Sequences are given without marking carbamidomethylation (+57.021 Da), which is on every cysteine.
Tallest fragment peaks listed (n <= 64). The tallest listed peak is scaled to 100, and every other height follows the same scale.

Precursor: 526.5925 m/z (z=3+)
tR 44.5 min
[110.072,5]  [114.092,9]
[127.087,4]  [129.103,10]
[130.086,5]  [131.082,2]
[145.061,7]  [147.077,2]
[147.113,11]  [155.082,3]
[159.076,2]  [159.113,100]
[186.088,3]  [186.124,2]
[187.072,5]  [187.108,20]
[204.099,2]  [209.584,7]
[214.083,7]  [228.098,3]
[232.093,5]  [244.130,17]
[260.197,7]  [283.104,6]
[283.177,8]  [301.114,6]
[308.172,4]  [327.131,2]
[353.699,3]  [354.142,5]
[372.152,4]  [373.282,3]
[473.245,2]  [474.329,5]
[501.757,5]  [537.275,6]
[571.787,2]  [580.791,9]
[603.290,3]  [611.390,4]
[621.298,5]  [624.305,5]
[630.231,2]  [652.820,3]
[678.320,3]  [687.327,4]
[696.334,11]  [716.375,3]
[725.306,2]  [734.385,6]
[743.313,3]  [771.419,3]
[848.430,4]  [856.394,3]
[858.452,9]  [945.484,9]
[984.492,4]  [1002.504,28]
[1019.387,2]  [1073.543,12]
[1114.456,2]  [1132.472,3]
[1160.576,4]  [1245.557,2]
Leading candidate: SVSGSSAGSSCHTILK (0.99)
Formula: C63H108N20O25S; Intensity explained: 73%; Protein: Keratin, type II cytoskeletal 78 (KRT78, Q8N1N4); Location: 492-507; Taxon: Homo sapiens
Ions assigned: {"a2": 159.113, "y9": 1002.504, "b2": 187.108, "VSG internal": 244.130, "y10": 1073.543, "y14++": 696.334, "y1": 147.113, "y1-H2O": 129.103, "y8": 945.484, "y7": 858.452, "y11++": 580.791, "SG internal": 145.061, "y2": 260.197, "SGS-H2O internal": 214.083, "y10++": 537.275, "y9++": 501.757, "y1-NH3": 130.086, "y4": 474.329, "SGS internal": 232.093, "y12++": 624.305, "imm H": 110.072, "y14-H2O++": 687.327, "y5": 611.390, "y9-H2O": 984.492, "y11": 1160.576, "y13++": 652.820, "y3": 373.282, "y6": 771.419, "y11-H2O++": 571.787, "SA internal": 159.076, "y8++": 473.245, "SA-CO internal": 131.082}

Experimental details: Organism of origin: Homo sapiens. Sample details: material: stimulated saliva; extract: LysC and trypsin digest; method: nano-LC C18 reversed phase, Q Exactive HF, top12 DDA HCD. Ions fragmented via HCD.